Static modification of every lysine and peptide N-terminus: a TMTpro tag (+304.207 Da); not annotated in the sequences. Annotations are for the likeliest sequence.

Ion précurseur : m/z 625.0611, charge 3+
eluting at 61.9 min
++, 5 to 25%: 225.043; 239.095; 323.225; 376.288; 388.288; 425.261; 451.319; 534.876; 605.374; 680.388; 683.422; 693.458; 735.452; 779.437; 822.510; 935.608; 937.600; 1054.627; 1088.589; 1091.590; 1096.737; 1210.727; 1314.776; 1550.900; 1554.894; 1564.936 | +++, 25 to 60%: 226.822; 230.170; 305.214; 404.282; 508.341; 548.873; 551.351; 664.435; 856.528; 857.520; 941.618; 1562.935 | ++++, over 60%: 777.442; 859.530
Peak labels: y1 at 451.319; y2 at 508.341; y4 at 680.388; y5 at 777.442; y6 2+ at 605.374; y8 2+ at 735.452; b1 at 404.282; b2 at 551.351; b3 at 664.435; b4 at 1096.737; b4 2+ at 548.873; b7 2+ at 683.422; a1 at 376.288; int(FIK) at 693.458; whole tag at 305.214
Sequences that fit: {"VFIKPGN[+0.9840]GK": "confident"}
Modified residues: deamidation on N7; Molecular formula: C69[13C]21H148N14[15N]6O21; Calculated mass: 1872.1655 Da; Matched intensity: 44%; Bond coverage: 7 of 8; Measured neutral mass: 1872.161 Da; Residues whose order the peaks leave open: G6-N7

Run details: Enzyme used for proteolysis: trypsin. Mass spectrometer used: Orbitrap Fusion Lumos.